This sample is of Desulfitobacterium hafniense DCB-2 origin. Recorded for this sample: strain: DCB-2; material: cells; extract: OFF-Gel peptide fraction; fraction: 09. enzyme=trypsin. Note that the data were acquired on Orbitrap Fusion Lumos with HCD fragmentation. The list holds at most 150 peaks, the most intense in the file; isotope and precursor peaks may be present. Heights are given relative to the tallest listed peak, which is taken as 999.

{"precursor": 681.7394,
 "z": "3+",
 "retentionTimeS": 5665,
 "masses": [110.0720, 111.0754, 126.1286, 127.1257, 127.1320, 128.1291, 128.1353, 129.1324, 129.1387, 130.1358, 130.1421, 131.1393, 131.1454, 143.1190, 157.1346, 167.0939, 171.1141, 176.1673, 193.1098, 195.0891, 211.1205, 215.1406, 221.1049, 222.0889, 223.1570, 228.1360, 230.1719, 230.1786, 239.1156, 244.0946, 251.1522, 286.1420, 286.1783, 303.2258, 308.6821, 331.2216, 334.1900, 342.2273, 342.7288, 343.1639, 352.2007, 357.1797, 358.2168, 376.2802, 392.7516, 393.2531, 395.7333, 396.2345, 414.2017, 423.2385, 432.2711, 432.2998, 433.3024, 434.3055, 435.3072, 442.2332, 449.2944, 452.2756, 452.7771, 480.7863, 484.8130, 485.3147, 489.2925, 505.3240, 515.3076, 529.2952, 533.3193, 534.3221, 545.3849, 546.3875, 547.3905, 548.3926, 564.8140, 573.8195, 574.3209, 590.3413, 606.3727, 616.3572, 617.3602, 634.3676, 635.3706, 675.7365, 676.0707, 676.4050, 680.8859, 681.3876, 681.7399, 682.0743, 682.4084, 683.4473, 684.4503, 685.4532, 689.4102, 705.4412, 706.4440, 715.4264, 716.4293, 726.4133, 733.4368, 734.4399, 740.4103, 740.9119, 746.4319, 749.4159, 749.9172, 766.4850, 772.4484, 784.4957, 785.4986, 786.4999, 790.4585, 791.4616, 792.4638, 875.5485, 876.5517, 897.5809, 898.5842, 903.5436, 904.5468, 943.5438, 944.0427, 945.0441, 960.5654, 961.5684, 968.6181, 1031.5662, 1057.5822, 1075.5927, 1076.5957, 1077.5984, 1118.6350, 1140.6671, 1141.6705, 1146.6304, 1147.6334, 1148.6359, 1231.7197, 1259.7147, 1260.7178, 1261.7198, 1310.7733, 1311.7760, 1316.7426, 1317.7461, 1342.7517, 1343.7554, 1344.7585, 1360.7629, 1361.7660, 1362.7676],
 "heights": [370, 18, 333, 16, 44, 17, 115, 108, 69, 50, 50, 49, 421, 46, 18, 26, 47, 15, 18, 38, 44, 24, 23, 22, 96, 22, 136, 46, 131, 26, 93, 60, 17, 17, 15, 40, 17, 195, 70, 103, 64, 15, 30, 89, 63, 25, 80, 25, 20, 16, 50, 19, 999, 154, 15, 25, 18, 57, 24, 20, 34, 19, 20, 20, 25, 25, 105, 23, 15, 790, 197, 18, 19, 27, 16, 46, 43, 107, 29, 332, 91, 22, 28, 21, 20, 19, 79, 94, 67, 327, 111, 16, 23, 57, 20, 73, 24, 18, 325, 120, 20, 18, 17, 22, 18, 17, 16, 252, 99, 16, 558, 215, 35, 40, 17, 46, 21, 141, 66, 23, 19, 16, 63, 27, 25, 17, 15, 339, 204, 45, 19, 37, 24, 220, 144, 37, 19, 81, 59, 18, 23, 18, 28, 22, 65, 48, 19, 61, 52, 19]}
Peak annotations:
| m/z | ion |
|---|---|
| 110.0720 | immonium H |
| 111.0754 | immonium H+i |
| 126.1286 | reporter ion |
| 127.1257 | reporter ion |
| 127.1320 | reporter ion |
| 128.1291 | reporter ion |
| 128.1353 | reporter ion |
| 129.1324 | reporter ion |
| 129.1387 | reporter ion |
| 130.1358 | reporter ion |
| 130.1421 | reporter ion |
| 131.1393 | reporter ion |
| 131.1454 | reporter ion |
| 143.1190 | internal GL-28 |
| 171.1141 | internal GL |
| 211.1205 | internal TH-28 |
| 215.1406 | internal LT |
| 221.1049 | internal TH-18 |
| 223.1570 | internal HL-28 |
| 228.1360 | internal GLG |
| 230.1719 | whole tag |
| 239.1156 | internal TH |
| 244.0946 | internal GDA |
| 251.1522 | internal HL |
| 286.1420 | internal LGD |
| 286.1783 | internal ALT |
| 303.2258 | a1 |
| 331.2216 | b1 |
| 334.1900 | internal LTH-18 |
| 342.2273 | y4^2 |
| 342.7288 | y4^2+i |
| 343.1639 | internal GLGD |
| 352.2007 | internal LTH |
| 357.1797 | internal LGDA |
| 376.2802 | y1 |
| 392.7516 | y5^2 |
| 393.2531 | y5^2+i |
| 423.2385 | internal ALTH |
| 432.2711 | b2 |
| 433.3024 | y2 |
| 434.3055 | y2+i |
| 435.3072 | y2+2i |
| 449.2944 | y6^2 |
| 484.8130 | y7^2 |
| 485.3147 | y7^2+i |
| 505.3240 | a3 |
| 515.3076 | b3-18 |
| 533.3193 | b3 |
| 534.3221 | b3+i |
| 546.3875 | y3 |
| 547.3905 | y3+i |
| 548.3926 | y3+2i |
| 606.3727 | a4 |
| 616.3572 | b4-18 |
| 617.3602 | b4-18+i |
| 634.3676 | b4 |
| 635.3706 | b4+i |
| 675.7365 | prec-18^3 |
| 676.0707 | prec-18^3+i |
| 676.4050 | prec-18^3+2i |
| 681.7399 | prec^3 |
| 682.0743 | prec^3+i |
| 682.4084 | prec^3+2i |
| 683.4473 | y4 |
| 684.4503 | y4+i |
| 685.4532 | y4+2i |
| 705.4412 | a5 |
| 706.4440 | a5+i |
| 715.4264 | b5-18 |
| 716.4293 | b5-18+i |
| 733.4368 | b5 |
| 734.4399 | b5+i |
| 740.4103 | b13-18^2 |
| 740.9119 | b13-18^2+i |
| 749.4159 | b13^2 |
| 749.9172 | b13^2+i |
| 766.4850 | y5-18 |
| 772.4484 | b6-18 |
| 784.4957 | y5 |
| 785.4986 | y5+i |
| 786.4999 | y5+2i |
| 790.4585 | b6 |
| 791.4616 | b6+i |
| 792.4638 | b6+2i |
| 875.5485 | a7 |
| 876.5517 | a7+i |
| 897.5809 | y6 |
| 898.5842 | y6+i |
| 903.5436 | b7 |
| 904.5468 | b7+i |
| 960.5654 | b8 |
| 961.5684 | b8+i |
| 968.6181 | y7 |
| 1057.5822 | b9-18 |
| 1075.5927 | b9 |
| 1076.5957 | b9+i |
| 1077.5984 | b9+2i |
| 1118.6350 | a10 |
| 1140.6671 | y9 |
| 1141.6705 | y9+i |
| 1146.6304 | b10 |
| 1147.6334 | b10+i |
| 1148.6359 | b10+2i |
| 1231.7197 | a11 |
| 1259.7147 | b11 |
| 1260.7178 | b11+i |
| 1261.7198 | b11+2i |
| 1310.7733 | y11 |
| 1311.7760 | y11+i |
| 1342.7517 | b12-18 |
| 1343.7554 | b12-18+i |
| 1344.7585 | b12-18+2i |
| 1360.7629 | b12 |
| 1361.7660 | b12+i |
| 1362.7676 | b12+2i |
Ranking:
- [TMT6plex]-TTTTVGLGDALTHLGK[TMT6plex] - 0.99
Modified residues: a TMT 6/10/11-plex tag on the N-terminus and a TMT 6/10/11-plex tag on K16; Elemental formula: C84[13C]8H157N21[15N]2O28; Theoretical neutral mass: 2042.1777 Da; Backbone bonds with an ion: 15 of 15; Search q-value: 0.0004; Source protein: Formate--tetrahydrofolate ligase 2 (fhs2, Q24ZZ8); Residues: 74-89; Neutral mass: 2042.196 Da; Order not fixed by the main ion series: none